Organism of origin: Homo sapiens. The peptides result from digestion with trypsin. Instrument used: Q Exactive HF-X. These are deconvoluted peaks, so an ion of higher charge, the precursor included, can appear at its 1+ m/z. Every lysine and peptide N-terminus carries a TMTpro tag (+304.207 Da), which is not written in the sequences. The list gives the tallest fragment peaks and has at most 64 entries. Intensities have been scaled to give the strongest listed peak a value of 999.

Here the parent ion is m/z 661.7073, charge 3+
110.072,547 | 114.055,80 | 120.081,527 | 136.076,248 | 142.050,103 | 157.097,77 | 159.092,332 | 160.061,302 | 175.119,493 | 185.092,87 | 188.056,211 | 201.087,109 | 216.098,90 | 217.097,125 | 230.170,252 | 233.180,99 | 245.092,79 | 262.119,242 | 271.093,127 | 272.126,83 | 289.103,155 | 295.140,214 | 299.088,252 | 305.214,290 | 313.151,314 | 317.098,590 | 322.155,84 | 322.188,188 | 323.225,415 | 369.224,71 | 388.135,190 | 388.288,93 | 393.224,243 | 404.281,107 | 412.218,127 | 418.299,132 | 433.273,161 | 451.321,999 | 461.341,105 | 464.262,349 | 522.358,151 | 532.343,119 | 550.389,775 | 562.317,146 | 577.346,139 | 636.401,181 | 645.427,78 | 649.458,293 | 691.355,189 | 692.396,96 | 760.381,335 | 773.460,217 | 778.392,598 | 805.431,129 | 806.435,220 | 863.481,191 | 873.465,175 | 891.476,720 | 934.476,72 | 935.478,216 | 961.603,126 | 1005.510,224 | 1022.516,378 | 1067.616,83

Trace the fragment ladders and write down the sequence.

With a charge of 3+, the precursor at m/z 661.7073 amounts to 1982.100 Da as a neutral molecule.

The y series is read from the C-terminus and starts from water plus a proton (19.018):
y1 451.321: +432.303 = K(+304.21)
y2 550.389: +99.068 = V
y3 649.458: +99.069 = V
y(n) 961.603: +312.145 = a gap of unknown composition
Step from the final y ion to the whole peptide (MH+): 1021.50 = a gap of unknown composition

From the N-terminus, the b series, with one proton (1.007) as its origin:
b1 433.273: +432.266 = Q with the terminal +304.21
b2 562.317: +129.044 = E
b3 691.355: +129.038 = E
b4 778.392: +87.037 = S
b5 891.476: +113.084 = L/I
b6 1022.516: +131.040 = M

Together the steps give QEESLM(312.145 Da)VVK, with each open stretch written as its mass. L stands for leucine or isoleucine, which have the same mass.

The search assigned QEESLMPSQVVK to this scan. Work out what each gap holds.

PSQ weighs 312.143, for the gap of 312.145.
The peptide's calculated mass is 1982.100 Da.

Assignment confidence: 99%
Fragment ions:
m/z 295.140: PSQ-H2O internal
m/z 305.214: whole tag
m/z 313.151: PSQ internal
m/z 412.218: PSQV internal
m/z 433.273: b1
m/z 451.321: y1
m/z 550.389: y2
m/z 562.317: b2
m/z 649.458: y3
m/z 691.355: b3
m/z 760.381: b4-H2O
m/z 778.392: b4
m/z 863.481: a5
m/z 873.465: b5-H2O
m/z 891.476: b5
m/z 961.603: y6
m/z 1022.516: b6